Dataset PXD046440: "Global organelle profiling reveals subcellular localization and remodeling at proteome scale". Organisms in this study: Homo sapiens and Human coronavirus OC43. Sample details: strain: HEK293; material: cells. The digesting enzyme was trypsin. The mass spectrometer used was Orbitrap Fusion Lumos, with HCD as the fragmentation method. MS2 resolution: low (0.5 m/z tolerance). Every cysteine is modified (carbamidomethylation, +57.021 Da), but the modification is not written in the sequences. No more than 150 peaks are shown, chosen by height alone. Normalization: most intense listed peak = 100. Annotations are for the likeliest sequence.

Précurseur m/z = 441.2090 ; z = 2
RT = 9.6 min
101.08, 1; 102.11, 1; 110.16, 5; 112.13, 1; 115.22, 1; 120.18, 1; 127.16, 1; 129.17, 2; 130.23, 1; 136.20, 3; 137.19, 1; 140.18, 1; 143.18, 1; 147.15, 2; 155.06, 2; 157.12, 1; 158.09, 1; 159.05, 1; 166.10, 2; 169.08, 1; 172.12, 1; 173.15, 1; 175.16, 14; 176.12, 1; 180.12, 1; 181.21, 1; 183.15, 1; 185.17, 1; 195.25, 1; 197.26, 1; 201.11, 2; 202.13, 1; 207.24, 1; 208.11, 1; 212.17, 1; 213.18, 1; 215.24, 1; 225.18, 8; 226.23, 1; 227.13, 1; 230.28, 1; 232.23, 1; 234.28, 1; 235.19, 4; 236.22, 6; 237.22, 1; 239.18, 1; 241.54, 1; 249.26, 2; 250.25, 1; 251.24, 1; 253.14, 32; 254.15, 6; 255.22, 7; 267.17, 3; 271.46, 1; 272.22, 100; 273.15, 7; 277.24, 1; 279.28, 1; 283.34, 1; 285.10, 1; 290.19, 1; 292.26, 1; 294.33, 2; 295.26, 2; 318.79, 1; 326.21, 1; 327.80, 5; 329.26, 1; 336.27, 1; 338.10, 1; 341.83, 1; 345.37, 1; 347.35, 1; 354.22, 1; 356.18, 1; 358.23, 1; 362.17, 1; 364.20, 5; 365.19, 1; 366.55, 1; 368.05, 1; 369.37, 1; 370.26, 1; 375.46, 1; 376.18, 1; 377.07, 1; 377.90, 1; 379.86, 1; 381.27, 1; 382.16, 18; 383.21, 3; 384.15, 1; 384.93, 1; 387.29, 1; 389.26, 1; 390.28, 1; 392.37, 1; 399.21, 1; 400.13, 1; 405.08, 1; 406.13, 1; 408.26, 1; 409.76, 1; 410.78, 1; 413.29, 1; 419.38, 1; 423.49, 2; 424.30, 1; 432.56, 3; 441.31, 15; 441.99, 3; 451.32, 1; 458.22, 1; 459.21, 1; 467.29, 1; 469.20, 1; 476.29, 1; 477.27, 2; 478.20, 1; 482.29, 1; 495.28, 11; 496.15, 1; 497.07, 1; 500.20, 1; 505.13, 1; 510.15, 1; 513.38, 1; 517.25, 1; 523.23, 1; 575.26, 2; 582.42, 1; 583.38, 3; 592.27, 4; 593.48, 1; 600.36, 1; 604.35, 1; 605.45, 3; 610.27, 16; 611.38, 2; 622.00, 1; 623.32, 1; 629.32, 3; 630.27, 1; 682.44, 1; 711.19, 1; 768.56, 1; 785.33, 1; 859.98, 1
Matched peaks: immonium H 110.16, y1 175.16, a2 225.18, b2-H2O 235.19, b2 253.14, y2-NH3 255.22, y2 272.22, b3-H2O 364.20, b3-H2O iso1 365.19, b3 382.16, b3 iso1 383.21, b4-H2O 477.27, b4-H2O iso1 478.20, b4 495.28, b4 iso1 496.15, b5-H2O 592.27, b5 610.27, y5 629.32, y5 iso1 630.27
What it could be:
1. DHELDPR [high]
Molecular formula: C36H56N12O14; Calculated monoisotopic mass: 880.4039 Da; Error: -0.5 ppm; Matched intensity: 58%; Bond coverage: 5 of 6; Taxon: Homo sapiens; Observed mass: 880.403 Da; Residues whose order the peaks leave open: D1-H2